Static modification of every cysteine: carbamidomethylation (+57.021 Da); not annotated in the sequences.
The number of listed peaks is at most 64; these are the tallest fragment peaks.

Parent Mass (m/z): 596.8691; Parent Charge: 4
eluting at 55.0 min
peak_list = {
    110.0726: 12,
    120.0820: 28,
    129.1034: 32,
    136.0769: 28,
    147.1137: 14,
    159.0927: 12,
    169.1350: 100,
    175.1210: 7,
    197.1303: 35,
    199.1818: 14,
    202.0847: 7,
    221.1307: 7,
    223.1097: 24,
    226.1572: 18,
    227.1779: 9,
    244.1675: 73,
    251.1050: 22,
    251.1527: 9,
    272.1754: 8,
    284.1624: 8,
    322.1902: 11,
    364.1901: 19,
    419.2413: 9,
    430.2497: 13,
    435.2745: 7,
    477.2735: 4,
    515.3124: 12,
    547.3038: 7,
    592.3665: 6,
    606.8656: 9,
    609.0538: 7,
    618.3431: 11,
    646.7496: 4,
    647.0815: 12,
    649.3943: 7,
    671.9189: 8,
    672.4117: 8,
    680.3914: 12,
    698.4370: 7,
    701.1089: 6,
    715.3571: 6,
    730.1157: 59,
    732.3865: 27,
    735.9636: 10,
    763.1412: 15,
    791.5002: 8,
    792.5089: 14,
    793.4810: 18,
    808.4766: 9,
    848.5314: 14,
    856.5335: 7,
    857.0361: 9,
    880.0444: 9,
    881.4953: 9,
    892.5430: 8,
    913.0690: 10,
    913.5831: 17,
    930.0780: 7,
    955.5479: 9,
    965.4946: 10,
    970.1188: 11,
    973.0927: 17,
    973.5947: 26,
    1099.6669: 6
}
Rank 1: PVSYLLQLKGKKHVLHLWPK [very strong]
Chemical formula: C116H186N30O24 | Bond coverage: 18 of 19 | Protein match: Disintegrin and metalloproteinase domain-containing protein 30 (ADAM30, Q9UKF2) | Protein positions: 61-80
Peak assignments:
110.0726: H immonium
129.1034: y1-18
136.0769: Y immonium
147.1137: y1
159.0927: W immonium
169.1350: a2
197.1303: b2
199.1818: int(LL-28)
223.1097: int(SY-28)
226.1572: y2-18
227.1779: int(LL)
244.1675: y2
251.1050: int(SY)
251.1527: int(LH)
272.1754: y4^2
284.1624: b3
364.1901: int(SYL)
430.2497: y3
477.2735: int(SYLL)
515.3124: y8^2
592.3665: parent-18^4
609.0538: y15^3
646.7496: y16^3
671.9189: y11^2
680.3914: y5
701.1089: y17^3
730.1157: y18^3
735.9636: y12^2
763.1412: y19^3
792.5089: y13^2
793.4810: y6
856.5335: y14^2
857.0361: y14^2 isotope
892.5430: y7
913.0690: y15^2
1099.6669: b10

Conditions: The sample material stems from Homo sapiens. MS2 fragmentation method: HCD.